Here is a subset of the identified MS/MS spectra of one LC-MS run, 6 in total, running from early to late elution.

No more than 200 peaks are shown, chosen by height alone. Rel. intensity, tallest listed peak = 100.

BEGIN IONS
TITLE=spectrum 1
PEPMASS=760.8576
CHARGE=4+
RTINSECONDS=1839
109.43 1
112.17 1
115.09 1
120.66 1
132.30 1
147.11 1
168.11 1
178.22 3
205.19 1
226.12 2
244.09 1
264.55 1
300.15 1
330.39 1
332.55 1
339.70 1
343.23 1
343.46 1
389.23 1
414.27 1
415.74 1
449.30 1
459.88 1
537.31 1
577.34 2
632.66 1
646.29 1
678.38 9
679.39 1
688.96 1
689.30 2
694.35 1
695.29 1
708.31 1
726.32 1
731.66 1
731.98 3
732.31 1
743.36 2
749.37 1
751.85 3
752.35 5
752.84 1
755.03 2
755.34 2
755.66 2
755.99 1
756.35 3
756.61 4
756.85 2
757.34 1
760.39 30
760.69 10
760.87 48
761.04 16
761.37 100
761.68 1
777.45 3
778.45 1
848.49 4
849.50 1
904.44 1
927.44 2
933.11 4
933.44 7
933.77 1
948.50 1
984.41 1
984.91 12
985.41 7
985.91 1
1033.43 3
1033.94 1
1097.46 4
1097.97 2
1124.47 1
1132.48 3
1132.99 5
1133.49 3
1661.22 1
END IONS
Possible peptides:
1) QSEDRVELDSQSPHDEDPQAVTYAPVK - good
PTMs: none
Precursor mass error: -1.5 ppm
Matched intensity: 28%
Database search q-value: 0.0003
Neutral mass: 3039.401 Da
Stretches of unproven order: Q1-D17, P25-V26
Peaks accounted for: y1 147.11, y6^2 339.70, y3 343.23, y7^2 389.23, y4 414.27, y8-18^2 415.74, y10^2 537.31, y5 577.34, y6 678.38, y6 13C 679.39, b18^3 688.96, b19^3 731.66, p-18^4 756.35, p-17^4 756.61, p-17^4 13C 756.85, p^4 760.87, y7 777.45, y7 13C 778.45, y8 848.49, y8 13C 849.50, b17^2 984.41, b20^2 1132.48, b20^2 13C 1132.99, b20^2 13C2 1133.49

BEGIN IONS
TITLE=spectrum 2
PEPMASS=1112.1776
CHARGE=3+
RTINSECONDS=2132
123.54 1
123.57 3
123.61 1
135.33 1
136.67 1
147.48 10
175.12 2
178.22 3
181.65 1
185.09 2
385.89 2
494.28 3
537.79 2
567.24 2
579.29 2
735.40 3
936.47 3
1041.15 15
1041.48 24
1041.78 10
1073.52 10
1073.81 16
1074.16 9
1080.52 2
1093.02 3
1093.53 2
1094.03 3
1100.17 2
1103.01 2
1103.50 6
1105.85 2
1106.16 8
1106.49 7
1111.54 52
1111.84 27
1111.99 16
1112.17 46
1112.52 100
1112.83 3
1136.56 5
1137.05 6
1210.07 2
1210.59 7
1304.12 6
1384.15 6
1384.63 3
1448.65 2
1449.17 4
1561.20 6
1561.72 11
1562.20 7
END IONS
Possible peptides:
1) DPPQEC(cam)STFSPTDSGEEPGQLSPGVQFQRR at M+1 - good
PTMs: carbamidomethylation on C6
Matched intensity: 68%
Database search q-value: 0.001
Neutral mass: 3333.511 Da (M+1 peak)
Stretches of unproven order: D1-P2, P3-Q4, S7-T8, P11-D13, S14-E17, P18-L21, P23-R29
Peaks accounted for: y1 175.12, a2 185.09, y8^2 494.28, y9^2 537.79, b5 567.24, y13^2 735.40, y17^2 936.47, y28^3 1041.15, y28^3 13C 1041.48, y20^2 1093.02, y20^2 13C 1093.53, y20^2 13C2 1094.03, p-18^3 1105.85, p-17^3 1106.16, p-17^3 13C 1106.49, p^3 1111.84, p^3 13C 1112.17, p^3 13C2 1112.52, p^3 13C3 1112.83, y21^2 1136.56, y21^2 13C 1137.05, y22^2 1210.07, y22^2 13C 1210.59, y24^2 1304.12, y25^2 1384.15, y26^2 1448.65, y26^2 13C 1449.17, y28^2 1561.20, y28^2 13C 1561.72, y28^2 13C2 1562.20

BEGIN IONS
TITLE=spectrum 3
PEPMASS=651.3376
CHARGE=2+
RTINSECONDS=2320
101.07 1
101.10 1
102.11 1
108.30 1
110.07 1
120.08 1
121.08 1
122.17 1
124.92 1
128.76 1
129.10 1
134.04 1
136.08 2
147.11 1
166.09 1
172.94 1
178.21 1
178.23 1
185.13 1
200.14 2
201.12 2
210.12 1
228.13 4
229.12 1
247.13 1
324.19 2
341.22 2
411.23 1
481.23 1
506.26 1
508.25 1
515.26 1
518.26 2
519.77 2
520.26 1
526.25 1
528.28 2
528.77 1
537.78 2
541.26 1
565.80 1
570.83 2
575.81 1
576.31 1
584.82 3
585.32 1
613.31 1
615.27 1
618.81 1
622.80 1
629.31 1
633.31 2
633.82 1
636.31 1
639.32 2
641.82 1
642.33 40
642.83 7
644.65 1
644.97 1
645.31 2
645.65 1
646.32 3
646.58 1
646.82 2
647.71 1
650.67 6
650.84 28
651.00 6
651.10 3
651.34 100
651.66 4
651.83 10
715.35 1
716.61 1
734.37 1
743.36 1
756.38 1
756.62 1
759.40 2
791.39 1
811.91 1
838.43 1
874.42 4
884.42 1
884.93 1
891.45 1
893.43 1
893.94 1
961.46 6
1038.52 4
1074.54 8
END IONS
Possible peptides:
1) QVLSDLQRDLD - firm
PTMs: none
Precursor mass error: -1.3 ppm
Matched intensity: 72%
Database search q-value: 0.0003
Neutral mass: 1300.661 Da
Stretches of unproven order: Q1-V2, R8-D9
Peaks accounted for: a1 101.07, y1 134.04, a2 200.14, internal LS 201.12, b2-18 210.12, b2 228.13, y2-18 229.12, y2 247.13, b3-17 324.19, b3 341.22, b4-17 411.23, y8^2 481.23, y4 518.26, b9-17^2 519.77, b9-17^2 13C 520.26, b5-17 526.25, b9^2 528.28, b9^2 13C 528.77, y9^2 537.78, b10-18^2 575.81, b10-18^2 13C 576.31, b10^2 584.82, b10^2 13C 585.32, p-18^2 642.33, p-18^2 13C 642.83, y5 646.32, p^2 651.34, p^2 13C 651.83, y6 759.40, y7 874.42, y8 961.46, b9-17 1038.52, y9 1074.54

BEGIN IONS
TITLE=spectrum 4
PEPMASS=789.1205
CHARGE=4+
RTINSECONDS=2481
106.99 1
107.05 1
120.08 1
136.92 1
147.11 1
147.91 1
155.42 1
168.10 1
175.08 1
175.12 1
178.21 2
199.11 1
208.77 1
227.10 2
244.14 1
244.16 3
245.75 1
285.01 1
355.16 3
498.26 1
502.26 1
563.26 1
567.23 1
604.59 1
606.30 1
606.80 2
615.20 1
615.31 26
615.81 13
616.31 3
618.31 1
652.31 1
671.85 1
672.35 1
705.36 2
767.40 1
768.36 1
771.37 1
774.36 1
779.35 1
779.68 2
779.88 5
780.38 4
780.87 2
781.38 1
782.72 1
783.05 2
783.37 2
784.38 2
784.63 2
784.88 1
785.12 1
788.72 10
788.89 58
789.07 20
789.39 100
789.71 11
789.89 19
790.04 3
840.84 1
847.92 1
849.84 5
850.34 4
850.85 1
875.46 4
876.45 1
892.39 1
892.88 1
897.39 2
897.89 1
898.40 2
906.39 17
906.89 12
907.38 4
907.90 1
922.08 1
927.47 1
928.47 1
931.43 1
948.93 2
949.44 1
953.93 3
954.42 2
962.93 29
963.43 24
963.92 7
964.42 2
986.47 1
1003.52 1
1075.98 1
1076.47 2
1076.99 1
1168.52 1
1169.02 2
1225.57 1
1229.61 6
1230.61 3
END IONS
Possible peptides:
1) EAADGHPAM(ox)SSHFTQDLLPEQGIQDAFPK - good
PTMs: oxidation on M9
Precursor mass error: +0.6 ppm
Matched intensity: 43%
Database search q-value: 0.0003
Neutral mass: 3152.453 Da
Stretches of unproven order: E1-D16, P19-E20, Q24-F27
Peaks accounted for: imm. F 120.08, y1 147.11, internal PE-28 199.11, internal PE 227.10, y2 244.16, internal PEQ 355.16, y9^2 502.26, b17^3 604.59, y11-18^2 606.30, y11-17^2 606.80, y11^2 615.31, y11^2 13C 615.81, y11^2 13C2 616.31, y12^2 671.85, y12^2 13C 672.35, y6 705.36, b22^3 779.35, b22^3 13C 779.68, b16-18^2 840.84, b16^2 849.84, b16^2 13C 850.34, b16^2 13C2 850.85, y8 875.46, y8 13C 876.45, b17-18^2 897.39, b17-18^2 13C 897.89, b17-18^2 13C2 898.40, b17^2 906.39, b17^2 13C 906.89, b17^2 13C2 907.38, b17^2 13C3 907.90, b18-18^2 953.93, b18-18^2 13C 954.42, b18^2 962.93, b18^2 13C 963.43, b18^2 13C2 963.92, b18^2 13C3 964.42, y9 1003.52, b20^2 1075.98, b20^2 13C 1076.47, b22^2 1168.52, b22^2 13C 1169.02, y11 1229.61, y11 13C 1230.61

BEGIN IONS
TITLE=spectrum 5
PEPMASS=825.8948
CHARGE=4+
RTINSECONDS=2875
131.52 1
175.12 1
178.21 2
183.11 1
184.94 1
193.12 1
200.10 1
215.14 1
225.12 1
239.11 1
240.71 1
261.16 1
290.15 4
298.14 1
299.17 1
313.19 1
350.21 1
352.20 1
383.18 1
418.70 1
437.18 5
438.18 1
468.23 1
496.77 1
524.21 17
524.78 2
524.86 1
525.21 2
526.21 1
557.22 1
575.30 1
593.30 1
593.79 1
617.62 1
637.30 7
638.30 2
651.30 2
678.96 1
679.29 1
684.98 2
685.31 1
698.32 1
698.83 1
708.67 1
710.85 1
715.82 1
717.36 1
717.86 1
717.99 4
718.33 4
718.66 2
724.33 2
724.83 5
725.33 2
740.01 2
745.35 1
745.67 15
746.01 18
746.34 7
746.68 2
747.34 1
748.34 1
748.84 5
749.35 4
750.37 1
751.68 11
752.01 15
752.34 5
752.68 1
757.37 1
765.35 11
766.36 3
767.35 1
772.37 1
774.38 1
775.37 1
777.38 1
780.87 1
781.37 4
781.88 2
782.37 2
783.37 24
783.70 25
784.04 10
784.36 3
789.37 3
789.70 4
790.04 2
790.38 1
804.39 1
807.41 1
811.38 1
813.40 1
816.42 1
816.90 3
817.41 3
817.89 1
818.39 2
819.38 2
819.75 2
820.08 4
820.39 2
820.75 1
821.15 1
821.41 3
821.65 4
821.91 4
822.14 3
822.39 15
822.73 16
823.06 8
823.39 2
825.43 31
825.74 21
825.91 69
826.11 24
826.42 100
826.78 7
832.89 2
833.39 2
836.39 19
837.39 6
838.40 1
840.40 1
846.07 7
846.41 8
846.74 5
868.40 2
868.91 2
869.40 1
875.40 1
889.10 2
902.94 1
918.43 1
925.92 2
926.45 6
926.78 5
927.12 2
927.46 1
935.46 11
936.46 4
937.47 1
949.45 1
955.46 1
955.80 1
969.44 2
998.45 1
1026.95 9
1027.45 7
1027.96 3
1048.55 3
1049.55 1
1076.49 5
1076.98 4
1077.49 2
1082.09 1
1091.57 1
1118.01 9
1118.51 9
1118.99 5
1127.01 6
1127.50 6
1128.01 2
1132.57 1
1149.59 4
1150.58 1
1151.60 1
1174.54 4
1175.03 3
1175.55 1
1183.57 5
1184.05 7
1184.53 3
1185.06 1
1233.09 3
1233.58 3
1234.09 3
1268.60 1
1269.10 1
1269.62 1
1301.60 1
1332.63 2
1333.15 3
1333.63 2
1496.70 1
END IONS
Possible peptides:
1) HLYFLHYEYEPAADSTDVTLVAQLSM(ox)DR - firm
PTMs: oxidation on M26
Precursor mass error: +1.7 ppm
Matched intensity: 44%
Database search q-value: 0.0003
Neutral mass: 3299.550 Da
Stretches of unproven order: H1-E10, P11-D14, S15-T16
Peaks accounted for: y1 175.12, internal AQ 200.10, internal TL 215.14, internal FL 261.16, y2 290.15, internal EPA 298.14, internal VAQ 299.17, internal AQL 313.19, y6^2 383.18, y7^2 418.70, y3 437.18, y3 13C 438.18, y8^2 468.23, y4 524.21, y9^2 524.78, y4 13C 525.21, y4 13C2 526.21, y10^2 575.30, y5 637.30, y5 13C 638.30, b17^3 684.98, b17^3 13C 685.31, b10^2 698.32, b10^2 13C 698.83, b18^3 717.99, b18^3 13C 718.33, b18^3 13C2 718.66, y6-17 748.34, b19^3 751.68, b19^3 13C 752.01, b19^3 13C2 752.34, b19^3 13C3 752.68, y6 765.35, y6 13C 766.36, y6 13C2 767.35, b20^3 789.37, b20^3 13C 789.70, b20^3 13C2 790.04, b20^3 13C3 790.38, y7-18 818.39, y7-17 819.38, b21^3 822.39, b21^3 13C 822.73, b21^3 13C2 823.06, b21^3 13C3 823.39, y7 836.39, y7 13C 837.39, y7 13C2 838.40, b22^3 846.07, b22^3 13C 846.41, b22^3 13C2 846.74, b14^2 875.40, y8-17 918.43, b24^3 926.45, b24^3 13C 926.78, b24^3 13C2 927.12, b24^3 13C3 927.46, y8 935.46, y8 13C 936.46, y8 13C2 937.47, b25^3 955.46, b25^3 13C 955.80, b16^2 969.44, b17^2 1026.95, b17^2 13C 1027.45, b17^2 13C2 1027.96, y9 1048.55, y9 13C 1049.55, b18^2 1076.49, b18^2 13C 1076.98, b18^2 13C2 1077.49, b19-18^2 1118.01, b19-18^2 13C 1118.51, b19-18^2 13C2 1118.99, b19^2 1127.01, b19^2 13C 1127.50, b19^2 13C2 1128.01, y10-17 1132.57, y10 1149.59, y10 13C 1150.58, y10 13C2 1151.60, b20-18^2 1174.54, b20-18^2 13C 1175.03, b20-18^2 13C2 1175.55, b20^2 1183.57, b20^2 13C 1184.05, b21^2 1233.09, b21^2 13C 1233.58, b21^2 13C2 1234.09, b22^2 1268.60, b22^2 13C 1269.10, b22^2 13C2 1269.62, b23^2 1332.63, b23^2 13C 1333.15, b23^2 13C2 1333.63

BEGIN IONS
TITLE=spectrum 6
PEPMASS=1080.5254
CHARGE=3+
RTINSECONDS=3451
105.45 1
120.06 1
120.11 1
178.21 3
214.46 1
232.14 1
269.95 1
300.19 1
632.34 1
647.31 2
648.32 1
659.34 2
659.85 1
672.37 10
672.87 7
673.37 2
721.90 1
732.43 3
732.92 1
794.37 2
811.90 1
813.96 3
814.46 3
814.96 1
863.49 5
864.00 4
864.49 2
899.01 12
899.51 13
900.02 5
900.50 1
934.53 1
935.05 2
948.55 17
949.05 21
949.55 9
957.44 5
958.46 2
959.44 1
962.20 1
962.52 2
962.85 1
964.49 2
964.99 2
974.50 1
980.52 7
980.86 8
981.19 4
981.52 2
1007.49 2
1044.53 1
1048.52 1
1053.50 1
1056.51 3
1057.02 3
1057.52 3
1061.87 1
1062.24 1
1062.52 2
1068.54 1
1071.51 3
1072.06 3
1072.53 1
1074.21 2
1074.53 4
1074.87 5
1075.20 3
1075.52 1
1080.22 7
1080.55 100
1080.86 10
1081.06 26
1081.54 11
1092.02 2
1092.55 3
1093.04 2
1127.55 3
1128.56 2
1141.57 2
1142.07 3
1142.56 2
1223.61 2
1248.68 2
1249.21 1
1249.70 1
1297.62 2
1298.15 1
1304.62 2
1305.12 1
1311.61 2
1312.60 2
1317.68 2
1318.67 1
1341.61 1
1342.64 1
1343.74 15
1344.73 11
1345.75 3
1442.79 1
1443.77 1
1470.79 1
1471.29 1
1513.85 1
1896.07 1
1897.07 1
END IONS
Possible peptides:
1) AATFQLPGHQEMPLTFQDVAVYFSQAEGR at M+1 - good
PTMs: none
Matched intensity: 9%
Neutral mass: 3238.554 Da (M+1 peak)
Stretches of unproven order: A1-L6, P7-M12, P13-T15, F16-V19, S24-E27, G28-R29
Peaks accounted for: y2 232.14, b6 632.34, y6 647.31, y6 13C 648.32, y7 794.37, b15^2 811.90, y8 957.44, y8 13C 958.46, y17^2 964.49, y17^2 13C 964.99, y9 1056.51, y9 13C 1057.52, b20^2 1092.02, y10 1127.55, y10 13C 1128.56, b21^2 1141.57, b21^2 13C 1142.07, b21^2 13C2 1142.56, b12 1311.61, b12 13C 1312.60

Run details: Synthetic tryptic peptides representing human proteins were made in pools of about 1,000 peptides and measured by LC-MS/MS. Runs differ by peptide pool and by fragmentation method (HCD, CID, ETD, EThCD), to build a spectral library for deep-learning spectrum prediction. Sample details: run type: standard; material: synthetic tryptic peptide pool. MS/MS on Orbitrap Fusion ETD, fragmentation by HCD. The peptides are synthetic standards.